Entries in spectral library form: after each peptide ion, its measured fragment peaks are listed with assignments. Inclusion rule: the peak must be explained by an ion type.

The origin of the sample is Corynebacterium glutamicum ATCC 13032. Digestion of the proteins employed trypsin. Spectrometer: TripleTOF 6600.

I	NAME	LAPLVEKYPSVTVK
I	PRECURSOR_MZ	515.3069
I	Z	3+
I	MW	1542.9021
#m/e,relative abundance,assignment
129.1026,999,y1-H2O
136.0765,471,imm Y
147.1110,423,y1
157.1348,569,a2
185.1320,345,b2
246.1811,112,y2
266.1514,248,internal PSV-H2O
282.1814,75,b3
284.1604,152,internal PSV
310.2130,305,internal PLV
347.2296,304,y3
357.2147,138,internal VEK
385.2065,224,internal PSVT
421.2051,147,internal EKY
439.2546,162,internal PLVE
446.2928,99,y4
484.2738,99,internal PSVTV
520.2764,269,internal VEKY
533.3349,261,y5
575.3190,62,y10++
612.3636,112,y6-H2O
630.3809,924,y6
730.4123,112,internal PLVEKY
775.4362,62,y7-H2O
793.4481,426,y7
921.5427,55,y8
1032.5594,75,y9-H2O
1050.5779,276,y9
//
Estimated probability: 99%